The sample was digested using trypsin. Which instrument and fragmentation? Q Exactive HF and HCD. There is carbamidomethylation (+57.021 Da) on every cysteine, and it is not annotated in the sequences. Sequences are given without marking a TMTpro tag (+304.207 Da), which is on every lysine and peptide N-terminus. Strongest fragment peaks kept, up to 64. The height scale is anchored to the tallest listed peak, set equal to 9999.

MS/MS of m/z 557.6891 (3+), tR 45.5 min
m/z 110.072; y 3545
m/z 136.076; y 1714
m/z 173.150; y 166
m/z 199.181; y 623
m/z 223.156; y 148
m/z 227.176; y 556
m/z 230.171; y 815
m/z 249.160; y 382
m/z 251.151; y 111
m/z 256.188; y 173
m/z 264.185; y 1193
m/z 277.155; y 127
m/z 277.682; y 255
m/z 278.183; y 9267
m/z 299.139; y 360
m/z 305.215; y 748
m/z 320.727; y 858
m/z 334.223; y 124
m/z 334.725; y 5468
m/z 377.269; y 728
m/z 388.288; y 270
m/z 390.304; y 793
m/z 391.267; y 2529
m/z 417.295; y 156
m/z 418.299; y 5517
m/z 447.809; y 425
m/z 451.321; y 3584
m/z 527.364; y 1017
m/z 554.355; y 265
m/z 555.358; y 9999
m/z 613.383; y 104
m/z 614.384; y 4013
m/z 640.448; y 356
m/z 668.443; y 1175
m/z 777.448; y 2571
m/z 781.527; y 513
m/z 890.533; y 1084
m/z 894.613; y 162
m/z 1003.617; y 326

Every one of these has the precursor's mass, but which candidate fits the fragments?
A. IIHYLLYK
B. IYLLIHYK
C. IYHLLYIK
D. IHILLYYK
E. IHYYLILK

D, which is IHILLYYK. Matched b and y ions by option: 6 for A, 3 for B, 2 for C, 14 for D and 4 for E.

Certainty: 99%
Peak annotations: imm H at 110.072 | imm Y at 136.076 | IL-CO internal at 199.181 | HI-CO internal at 223.156 | IL internal at 227.176 | LY-CO internal at 249.160 | HI internal at 251.151 | LY internal at 277.155 | b2++ at 278.183 | whole tag at 305.215 | b3++ at 334.725 | a1 at 390.304 | b4++ at 391.267 | b1 at 418.299 | b5++ at 447.809 | y1 at 451.321 | a2 at 527.364 | b2 at 555.358 | y2 at 614.384 | a3 at 640.448 | b3 at 668.443 | y3 at 777.448 | b4 at 781.527 | y4 at 890.533 | b5 at 894.613 | y5 at 1003.617